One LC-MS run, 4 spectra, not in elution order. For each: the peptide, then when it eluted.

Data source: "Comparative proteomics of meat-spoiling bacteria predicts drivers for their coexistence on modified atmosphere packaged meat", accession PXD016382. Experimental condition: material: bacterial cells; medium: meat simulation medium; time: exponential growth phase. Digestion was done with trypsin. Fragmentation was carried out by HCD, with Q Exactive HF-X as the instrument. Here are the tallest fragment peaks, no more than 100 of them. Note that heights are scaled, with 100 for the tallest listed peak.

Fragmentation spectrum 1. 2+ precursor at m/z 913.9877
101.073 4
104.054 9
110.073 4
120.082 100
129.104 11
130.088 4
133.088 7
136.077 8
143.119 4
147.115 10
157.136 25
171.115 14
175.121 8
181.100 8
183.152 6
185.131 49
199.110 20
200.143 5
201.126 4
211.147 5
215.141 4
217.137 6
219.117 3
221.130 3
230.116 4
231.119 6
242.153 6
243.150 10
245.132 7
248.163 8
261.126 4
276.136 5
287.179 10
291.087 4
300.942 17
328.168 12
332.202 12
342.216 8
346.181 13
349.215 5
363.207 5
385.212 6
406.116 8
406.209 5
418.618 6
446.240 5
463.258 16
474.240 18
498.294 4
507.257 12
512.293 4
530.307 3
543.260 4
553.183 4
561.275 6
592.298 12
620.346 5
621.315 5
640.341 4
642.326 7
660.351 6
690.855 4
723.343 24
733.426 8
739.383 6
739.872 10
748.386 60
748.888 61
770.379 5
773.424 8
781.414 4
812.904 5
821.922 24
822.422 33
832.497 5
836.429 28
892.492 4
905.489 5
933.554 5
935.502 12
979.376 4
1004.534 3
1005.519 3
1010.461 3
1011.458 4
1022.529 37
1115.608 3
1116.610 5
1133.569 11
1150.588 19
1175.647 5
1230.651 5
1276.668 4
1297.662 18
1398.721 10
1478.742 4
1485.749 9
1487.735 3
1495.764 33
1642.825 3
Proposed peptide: ALFPTFQSVIMENTTK (prob. 0.99)
Peaks accounted for:
mz,ion
147.115,y1
248.163,y2
349.215,y3
463.258,y4
592.298,y5
723.343,y6
836.429,y7
935.502,y8
1022.529,y9
1150.588,y10
1297.662,y11
1398.721,y12
1495.764,y13
748.386,y13 2+
1642.825,y14
821.922,y14 2+
185.131,b2
332.202,b3
530.307,b5
1478.742,b13
129.104,y1-H2O
130.088,y1-NH3
1004.534,y9-H2O
1133.569,y10-NH3
690.855,y12-H2O 2+
739.383,y13-H2O 2+
739.872,y13-NH3 2+
812.904,y14-H2O 2+
512.293,b5-H2O
157.136,a2
171.115,internal PT-CO
181.100,internal PT-H2O
199.110,internal PT
217.137,internal FP-CO
245.132,internal FP
276.136,internal FQ
328.168,internal FPT-H2O
346.181,internal FPT
474.240,internal PTFQ
561.275,internal PTFQS
101.073,Q immonium
104.054,M immonium
120.082,F immonium
748.888,y13 2+ isotope
822.422,y14 2+ isotope
tR = 61.4 min

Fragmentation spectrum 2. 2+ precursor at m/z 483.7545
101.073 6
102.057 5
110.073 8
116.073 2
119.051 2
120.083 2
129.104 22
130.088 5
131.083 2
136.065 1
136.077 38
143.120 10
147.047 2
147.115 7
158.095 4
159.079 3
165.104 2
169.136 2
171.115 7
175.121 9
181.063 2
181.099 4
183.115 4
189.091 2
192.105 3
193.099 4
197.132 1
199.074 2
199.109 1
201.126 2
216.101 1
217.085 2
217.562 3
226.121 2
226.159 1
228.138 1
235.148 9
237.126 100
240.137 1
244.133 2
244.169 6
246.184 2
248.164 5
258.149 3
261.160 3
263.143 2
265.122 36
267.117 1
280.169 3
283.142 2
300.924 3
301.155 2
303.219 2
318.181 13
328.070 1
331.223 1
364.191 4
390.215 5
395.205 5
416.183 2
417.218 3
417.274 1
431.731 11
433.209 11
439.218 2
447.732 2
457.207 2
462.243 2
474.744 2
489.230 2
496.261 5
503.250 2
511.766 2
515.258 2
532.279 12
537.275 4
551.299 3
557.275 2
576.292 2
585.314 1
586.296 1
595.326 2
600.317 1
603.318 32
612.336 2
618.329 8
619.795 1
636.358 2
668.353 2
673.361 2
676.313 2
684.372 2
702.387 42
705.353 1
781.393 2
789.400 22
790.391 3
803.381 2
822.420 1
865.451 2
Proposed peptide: TYVAVDGNK (prob. 0.99)
Peaks accounted for:
mz,ion
147.115,y1
261.160,y2
318.181,y3
433.209,y4
532.279,y5
603.318,y6
702.387,y7
865.451,y8
265.122,b2
364.191,b3
129.104,y1-H2O
130.088,y1-NH3
244.133,y2-NH3
301.155,y3-NH3
416.183,y4-NH3
586.296,y6-NH3
684.372,y7-H2O
417.218,b4-H2O
237.126,a2
474.744,precursor-H2O 2+
143.120,internal VA-CO
171.115,internal VA
235.148,internal YV-CO
263.143,internal YV
136.077,Y immonium
tR = 29.2 min

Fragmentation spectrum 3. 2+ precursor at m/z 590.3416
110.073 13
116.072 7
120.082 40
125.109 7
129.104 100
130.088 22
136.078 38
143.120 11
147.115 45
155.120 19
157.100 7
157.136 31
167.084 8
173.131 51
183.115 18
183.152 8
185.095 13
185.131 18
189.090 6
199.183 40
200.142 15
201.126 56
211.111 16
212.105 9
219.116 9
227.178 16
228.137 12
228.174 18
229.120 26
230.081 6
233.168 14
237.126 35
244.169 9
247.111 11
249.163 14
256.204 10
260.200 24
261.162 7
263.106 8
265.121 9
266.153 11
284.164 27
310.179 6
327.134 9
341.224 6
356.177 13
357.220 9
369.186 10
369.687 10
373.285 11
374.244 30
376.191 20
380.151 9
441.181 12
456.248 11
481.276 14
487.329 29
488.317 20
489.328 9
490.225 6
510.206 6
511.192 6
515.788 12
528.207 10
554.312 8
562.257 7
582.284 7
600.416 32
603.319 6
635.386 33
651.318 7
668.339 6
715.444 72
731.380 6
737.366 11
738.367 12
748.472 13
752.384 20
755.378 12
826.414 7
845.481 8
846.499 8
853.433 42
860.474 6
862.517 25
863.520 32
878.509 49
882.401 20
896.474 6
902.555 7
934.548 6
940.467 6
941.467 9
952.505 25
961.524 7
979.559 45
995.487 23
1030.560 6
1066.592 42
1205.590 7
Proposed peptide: LSTYDLLNIK (prob. 0.99)
Peaks accounted for:
mz,ion
147.115,y1
260.200,y2
374.244,y3
487.329,y4
600.416,y5
715.444,y6
878.509,y7
979.559,y8
1066.592,y9
201.126,b2
129.104,y1-H2O
130.088,y1-NH3
357.220,y3-NH3
481.276,y8-H2O 2+
183.115,b2-H2O
284.164,b3-H2O
562.257,b5-H2O
173.131,a2
341.224,internal LLN
380.151,internal TYD
456.248,internal DLLN
136.078,Y immonium
tR = 55.2 min

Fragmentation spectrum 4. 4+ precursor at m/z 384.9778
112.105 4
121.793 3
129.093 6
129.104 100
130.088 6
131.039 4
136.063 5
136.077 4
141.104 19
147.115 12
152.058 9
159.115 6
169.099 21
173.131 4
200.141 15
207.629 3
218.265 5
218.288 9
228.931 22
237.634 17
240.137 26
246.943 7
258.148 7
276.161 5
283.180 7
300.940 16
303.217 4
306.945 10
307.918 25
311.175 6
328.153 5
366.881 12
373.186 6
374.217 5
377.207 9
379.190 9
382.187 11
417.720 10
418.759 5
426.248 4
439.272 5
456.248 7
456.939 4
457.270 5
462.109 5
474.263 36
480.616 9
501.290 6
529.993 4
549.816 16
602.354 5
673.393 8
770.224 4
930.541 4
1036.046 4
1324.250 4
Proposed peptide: PAAAKPAASVAKPTEK (prob. 0.99)
Peaks accounted for:
mz,ion
147.115,y1
276.161,y2
377.207,y3
474.263,y4
237.634,y4 2+
602.354,y5
673.393,y6
930.541,y9
501.290,y10 2+
549.816,y11 2+
366.881,y11 3+
456.939,y14 3+
480.616,y15 3+
169.099,b2
240.137,b3
311.175,b4
439.272,b5
129.104,y1-H2O
130.088,y1-NH3
258.148,y2-H2O
456.248,y4-H2O
374.217,b9-H2O 2+
141.104,a2
283.180,a4
200.141,internal AK
328.153,internal PTE
457.270,y14 3+ isotope
tR = 22.4 min